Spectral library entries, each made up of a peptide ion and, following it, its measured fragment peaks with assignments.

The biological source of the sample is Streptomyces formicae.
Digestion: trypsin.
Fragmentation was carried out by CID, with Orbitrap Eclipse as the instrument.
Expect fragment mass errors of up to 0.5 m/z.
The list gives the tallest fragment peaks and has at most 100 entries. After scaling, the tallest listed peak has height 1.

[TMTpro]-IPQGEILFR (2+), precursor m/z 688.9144
m=959.6;h=1.000 (y8)
m=418.3;h=0.504 (b1)
m=1219.7;h=0.174
m=390.3;h=0.154 (a1)
m=1216.7;h=0.154
m=1221.7;h=0.142
m=960.6;h=0.131 (y8 isotope)
m=1220.7;h=0.115
m=1222.7;h=0.115
m=548.3;h=0.089 (y4)
m=829.5;h=0.087 (b5)
m=1217.8;h=0.066
m=305.2;h=0.061 (y2-NH3)
m=1218.7;h=0.056
m=942.6;h=0.055 (b6)
m=1055.6;h=0.047 (b7)
m=1202.7;h=0.044 (b8)
m=1147.6;h=0.040
m=679.8;h=0.032 (p-H2O 2+)
m=1215.6;h=0.031
m=419.1;h=0.022
m=583.9;h=0.019
m=667.9;h=0.018
m=415.2;h=0.017
m=643.5;h=0.016
m=680.3;h=0.016
m=888.8;h=0.015
m=1072.6;h=0.015
m=662.4;h=0.014
m=1203.6;h=0.014 (b8 isotope)
m=471.7;h=0.014
m=1145.7;h=0.014
m=435.3;h=0.013 (y3)
m=304.3;h=0.013
m=897.6;h=0.013
m=898.5;h=0.012
m=417.3;h=0.012
m=584.4;h=0.011
Confidence: 99%

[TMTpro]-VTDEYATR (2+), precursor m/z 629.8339
m=639.3;h=1.000 (y5)
m=620.8;h=0.863 (p-H2O 2+)
m=620.3;h=0.844 (b3)
m=1101.5;h=0.715
m=1098.5;h=0.670
m=1104.6;h=0.568
m=577.2;h=0.503
m=510.3;h=0.459 (y4)
m=749.4;h=0.434 (b4)
m=1102.6;h=0.426
m=1103.6;h=0.426
m=1100.6;h=0.401
m=1027.5;h=0.344
m=563.2;h=0.299
m=855.4;h=0.272 (y7)
m=404.3;h=0.267 (b1)
m=607.8;h=0.261
m=1099.5;h=0.233
m=983.4;h=0.228 (b6)
m=1084.5;h=0.189 (b7)
m=912.4;h=0.165 (b5)
m=621.4;h=0.163
m=597.9;h=0.161
m=598.9;h=0.158
m=943.5;h=0.157
m=608.8;h=0.154
m=1097.5;h=0.149
m=611.7;h=0.136
m=1026.5;h=0.119
m=1029.5;h=0.119
m=612.3;h=0.110
m=594.2;h=0.102
m=615.7;h=0.102
m=594.6;h=0.098
m=612.0;h=0.092
m=954.4;h=0.091
m=232.1;h=0.091
m=640.3;h=0.088 (y5 isotope)
m=617.8;h=0.085
m=614.5;h=0.085
m=576.7;h=0.083
m=609.4;h=0.081
m=590.8;h=0.081
m=534.6;h=0.078
m=259.0;h=0.075
m=615.1;h=0.072
m=616.1;h=0.071
m=754.4;h=0.070
m=316.1;h=0.069
m=1013.5;h=0.068
m=1105.4;h=0.068
m=613.2;h=0.068
m=595.3;h=0.067
m=420.2;h=0.064
m=599.6;h=0.063
m=608.3;h=0.062
m=376.3;h=0.061 (a1)
m=577.9;h=0.059
m=522.2;h=0.059
m=856.2;h=0.059 (y7 isotope)
m=1086.5;h=0.057
m=575.5;h=0.057
m=456.7;h=0.056
m=662.3;h=0.055
m=619.4;h=0.054
m=532.6;h=0.053
m=563.8;h=0.052
m=501.3;h=0.052
m=557.7;h=0.052
m=1102.0;h=0.051
m=586.3;h=0.051
m=451.3;h=0.049
m=750.2;h=0.049
m=1001.4;h=0.048
m=498.3;h=0.048
m=1085.4;h=0.046 (b7 isotope)
m=1028.5;h=0.045
m=838.3;h=0.045 (y7-NH3)
m=856.8;h=0.044
m=839.4;h=0.043
m=1080.5;h=0.043
m=1081.6;h=0.043
m=984.3;h=0.042 (b6 isotope)
m=1127.6;h=0.042
m=800.8;h=0.042
m=788.3;h=0.042
m=1083.4;h=0.041
m=305.1;h=0.040
m=975.5;h=0.040
m=457.1;h=0.039
m=445.7;h=0.039
m=1133.5;h=0.036
m=476.3;h=0.034
m=492.4;h=0.034 (y4-H2O)
m=366.2;h=0.033
m=1129.5;h=0.032
m=928.4;h=0.031
m=1130.6;h=0.031
m=382.2;h=0.031
m=456.2;h=0.030
Confidence: 99%

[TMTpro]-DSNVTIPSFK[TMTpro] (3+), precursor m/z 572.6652
m=391.7;h=1.000 (y4 2+)
m=458.7;h=0.930 (b6-H2O 2+)
m=782.5;h=0.758 (y4)
m=934.5;h=0.475 (b6)
m=467.8;h=0.361 (b6 2+)
m=392.2;h=0.252 (a1)
m=459.3;h=0.225
m=783.5;h=0.206 (y4 isotope)
m=935.5;h=0.139 (b6 isotope)
m=451.3;h=0.126 (y1)
m=402.2;h=0.114 (b5-H2O 2+)
m=468.3;h=0.101
m=803.4;h=0.076 (b5-H2O)
m=382.7;h=0.072
m=821.4;h=0.060 (b5)
m=391.3;h=0.057
m=624.3;h=0.052
m=411.3;h=0.050 (b5 2+)
m=633.3;h=0.048 (b9 2+)
m=598.4;h=0.045 (y2)
m=624.9;h=0.042
m=458.2;h=0.032
m=563.7;h=0.031
m=448.4;h=0.027 (y5 2+)
m=633.8;h=0.027
m=764.4;h=0.024 (y4-H2O)
m=402.7;h=0.023
m=781.4;h=0.022
m=516.4;h=0.021 (b7 2+)
m=314.1;h=0.019
m=523.4;h=0.018
m=900.5;h=0.018
m=782.0;h=0.018
m=459.8;h=0.017
m=720.4;h=0.016
m=467.3;h=0.016
m=360.6;h=0.014
m=537.7;h=0.013
m=804.4;h=0.013
m=685.4;h=0.012
m=934.0;h=0.012
m=933.4;h=0.012
m=383.3;h=0.011
m=822.3;h=0.011 (b5 isotope)
m=453.7;h=0.011
m=546.4;h=0.011
m=452.3;h=0.011 (y1 isotope)
m=765.4;h=0.010 (y4-H2O isotope)
Confidence: 99%